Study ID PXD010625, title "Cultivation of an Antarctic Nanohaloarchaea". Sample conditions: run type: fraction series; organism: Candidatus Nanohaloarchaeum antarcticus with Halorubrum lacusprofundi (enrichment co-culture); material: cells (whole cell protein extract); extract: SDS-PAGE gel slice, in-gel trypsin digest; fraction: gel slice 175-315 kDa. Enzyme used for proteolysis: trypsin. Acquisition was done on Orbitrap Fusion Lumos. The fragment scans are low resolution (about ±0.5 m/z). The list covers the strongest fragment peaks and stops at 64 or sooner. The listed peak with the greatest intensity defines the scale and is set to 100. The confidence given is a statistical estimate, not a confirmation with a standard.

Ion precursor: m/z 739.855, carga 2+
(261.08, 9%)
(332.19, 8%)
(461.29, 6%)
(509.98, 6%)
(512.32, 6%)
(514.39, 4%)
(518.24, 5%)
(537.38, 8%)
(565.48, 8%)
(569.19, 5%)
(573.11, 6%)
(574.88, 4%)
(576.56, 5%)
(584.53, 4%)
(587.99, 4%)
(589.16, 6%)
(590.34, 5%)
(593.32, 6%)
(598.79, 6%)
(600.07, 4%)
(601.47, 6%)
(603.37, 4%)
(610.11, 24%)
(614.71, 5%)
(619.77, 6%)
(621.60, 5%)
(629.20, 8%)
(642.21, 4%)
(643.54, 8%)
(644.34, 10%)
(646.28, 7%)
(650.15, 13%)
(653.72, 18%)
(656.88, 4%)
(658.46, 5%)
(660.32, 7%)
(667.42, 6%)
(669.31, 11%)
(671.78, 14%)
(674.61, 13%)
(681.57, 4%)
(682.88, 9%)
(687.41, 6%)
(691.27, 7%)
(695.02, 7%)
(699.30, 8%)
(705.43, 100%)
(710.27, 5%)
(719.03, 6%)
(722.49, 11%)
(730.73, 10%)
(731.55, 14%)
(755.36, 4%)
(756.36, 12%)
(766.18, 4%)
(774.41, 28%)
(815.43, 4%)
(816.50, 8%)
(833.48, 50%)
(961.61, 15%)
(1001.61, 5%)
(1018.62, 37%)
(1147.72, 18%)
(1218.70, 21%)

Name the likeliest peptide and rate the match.
MEAEGKQPASFQR (prob. 0.99)

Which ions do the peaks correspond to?
* 537.38 = y4
* 705.43 = y6
* 833.48 = y7
* 961.61 = y8
* 1018.62 = y9
* 509.98 = y9++
* 1147.72 = y10
* 1218.70 = y11
* 610.11 = y11++
* 674.61 = y12++
* 261.08 = b2
* 332.19 = b3
* 461.29 = b4
* 518.24 = b5
* 646.28 = b6
* 774.41 = b7
* 687.41 = y6-H2O
* 815.43 = y7-H2O
* 816.50 = y7-NH3
* 756.36 = b7-H2O
* 730.73 = p-H2O++

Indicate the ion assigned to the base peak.
Identity of m/z 705.43: y6 - the last 6 residues (PASFQR), charge 1+.